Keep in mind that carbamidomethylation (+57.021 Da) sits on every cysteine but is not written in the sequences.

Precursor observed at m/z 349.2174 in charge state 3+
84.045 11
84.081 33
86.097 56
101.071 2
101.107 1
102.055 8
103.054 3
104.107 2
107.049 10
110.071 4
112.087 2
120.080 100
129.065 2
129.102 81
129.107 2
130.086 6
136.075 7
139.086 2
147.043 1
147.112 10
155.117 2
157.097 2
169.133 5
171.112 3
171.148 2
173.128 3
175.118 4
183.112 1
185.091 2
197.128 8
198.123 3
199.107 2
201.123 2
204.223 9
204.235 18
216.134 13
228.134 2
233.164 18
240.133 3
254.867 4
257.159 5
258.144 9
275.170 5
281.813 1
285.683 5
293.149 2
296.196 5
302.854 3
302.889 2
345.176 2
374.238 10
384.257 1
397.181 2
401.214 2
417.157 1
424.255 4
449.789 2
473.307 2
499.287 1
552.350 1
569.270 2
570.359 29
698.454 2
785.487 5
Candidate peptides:
#1 FISKPVVQK | 99%
Modified residues: none
Formula: C50H84N12O12
Monoisotopic mass: 1044.6332 Da
Precursor mass error: -2.7 ppm
Backbone bonds with an ion: 8 of 8
Source protein: Titin (Ttn, A2ASS6)
Taxon: Mus musculus
Precursor neutral mass: 1044.630 Da
Specificity: one end was not made by the enzyme
Fragment assignments: 120.080 -> F immonium, 129.102 -> y1-H2O, 86.097 -> L/I immonium, 84.081 -> K-NH3 immonium, 570.359 -> y5, 233.164 -> a2, 216.134 -> internal-SK, 84.045 -> Q-NH3 immonium, 147.112 -> y1, 374.238 -> y3, 258.144 -> y2-NH3, 197.128 -> internal-PV, 130.086 -> y1-NH3, 296.196 -> internal-PVV, 275.170 -> y2, 169.133 -> internal-PV-CO, 285.683 -> y5^2, 257.159 -> y2-H2O, 785.487 -> y7, 424.255 -> internal-PVVQ, 173.128 -> internal-IS-CO, 198.123 -> internal-SK-H2O, 228.134 -> internal-VQ, 473.307 -> y4, 101.071 -> Q immonium, 449.789 -> y8^2, 698.454 -> y6, 201.123 -> internal-IS, 183.112 -> internal-IS-H2O, 101.107 -> K immonium

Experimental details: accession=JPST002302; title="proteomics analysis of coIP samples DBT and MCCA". The sample was sourced from Mus musculus. For digestion, trypsin was used. The fragmentation method was HCD, and the measurements were made on Q Exactive.